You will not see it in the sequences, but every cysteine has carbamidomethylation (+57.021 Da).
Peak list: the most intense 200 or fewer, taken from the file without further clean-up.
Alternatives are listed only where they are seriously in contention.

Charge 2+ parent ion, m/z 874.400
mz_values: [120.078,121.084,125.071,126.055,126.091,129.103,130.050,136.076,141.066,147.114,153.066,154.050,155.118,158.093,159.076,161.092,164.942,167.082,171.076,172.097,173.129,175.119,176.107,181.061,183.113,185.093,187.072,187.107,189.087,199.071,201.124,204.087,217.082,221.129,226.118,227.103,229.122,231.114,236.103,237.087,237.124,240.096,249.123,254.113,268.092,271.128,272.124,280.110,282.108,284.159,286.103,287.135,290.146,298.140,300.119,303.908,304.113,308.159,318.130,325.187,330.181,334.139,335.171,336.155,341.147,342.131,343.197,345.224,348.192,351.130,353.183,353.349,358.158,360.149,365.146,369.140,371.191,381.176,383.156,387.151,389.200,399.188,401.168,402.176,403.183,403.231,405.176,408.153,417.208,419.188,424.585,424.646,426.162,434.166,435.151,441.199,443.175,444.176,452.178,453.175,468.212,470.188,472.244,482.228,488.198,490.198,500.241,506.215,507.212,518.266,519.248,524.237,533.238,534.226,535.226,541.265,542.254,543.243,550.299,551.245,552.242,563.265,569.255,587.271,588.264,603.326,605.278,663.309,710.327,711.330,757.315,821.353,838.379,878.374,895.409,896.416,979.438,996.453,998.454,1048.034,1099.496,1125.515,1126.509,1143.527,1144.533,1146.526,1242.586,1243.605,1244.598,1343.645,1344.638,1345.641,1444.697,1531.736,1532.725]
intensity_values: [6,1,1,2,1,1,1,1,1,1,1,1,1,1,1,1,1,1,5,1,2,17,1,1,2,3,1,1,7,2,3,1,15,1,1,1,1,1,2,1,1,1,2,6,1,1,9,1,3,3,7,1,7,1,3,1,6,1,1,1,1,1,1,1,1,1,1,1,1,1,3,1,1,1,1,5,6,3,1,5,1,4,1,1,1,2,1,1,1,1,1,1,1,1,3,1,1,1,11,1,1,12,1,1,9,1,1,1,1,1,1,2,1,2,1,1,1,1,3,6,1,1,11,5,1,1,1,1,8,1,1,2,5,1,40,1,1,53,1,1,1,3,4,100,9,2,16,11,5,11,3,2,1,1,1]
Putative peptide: SESTTVFTGQCFIDR (confidence 99%)
Modified residues: only the fixed ones | Molecular formula: C74H114N20O27S | From protein: Avidin (AVD, P02701) | Protein positions: 97-111 | Observed mass: 1746.785 Da | Peptide ends: one end was not made by the enzyme
Assignments: 141.066 -> internal TG-H2O, 158.093 -> y1-NH3, 159.076 -> internal TG, 173.129 -> internal TV-CO, 175.119 -> y1, 183.113 -> internal TV-H2O, 189.087 -> a2, 199.071 -> b2-H2O, 201.124 -> internal TV, 217.082 -> b2, 221.129 -> internal FT-CO, 231.114 -> internal FT-H2O, 249.123 -> internal FT, 286.103 -> b3-H2O, 287.135 -> internal TGQ, 290.146 -> y2, 300.119 -> internal EST-H2O, 304.113 -> b3, 318.130 -> internal EST, 330.181 -> internal TVF-H2O, 348.192 -> internal TVF, 387.151 -> b4-H2O, 389.200 -> internal STTV, 403.231 -> y3, 488.198 -> b5-H2O, 506.215 -> b5, 550.299 -> y4, 563.265 -> y9-H2O++, 587.271 -> b6-H2O, 605.278 -> b6, 663.309 -> y11-H2O++, 710.327 -> y5, 711.330 -> y5 isotope, 821.353 -> y6-NH3, 838.379 -> y6, 878.374 -> y7-NH3, 895.409 -> y7, 896.416 -> y7 isotope, 979.438 -> y8-NH3, 996.453 -> y8, 1125.515 -> y9-H2O, 1126.509 -> y9-NH3, 1143.527 -> y9, 1144.533 -> y9 isotope, 1242.586 -> y10, 1343.645 -> y11, 1344.638 -> y11 isotope, 1345.641 -> y11 2nd isotope, 1444.697 -> y12, 1531.736 -> y13

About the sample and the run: The study's record names Homo sapiens and Mus musculus. Proteolysis was carried out with trypsin. Note that the instrument was Q Exactive.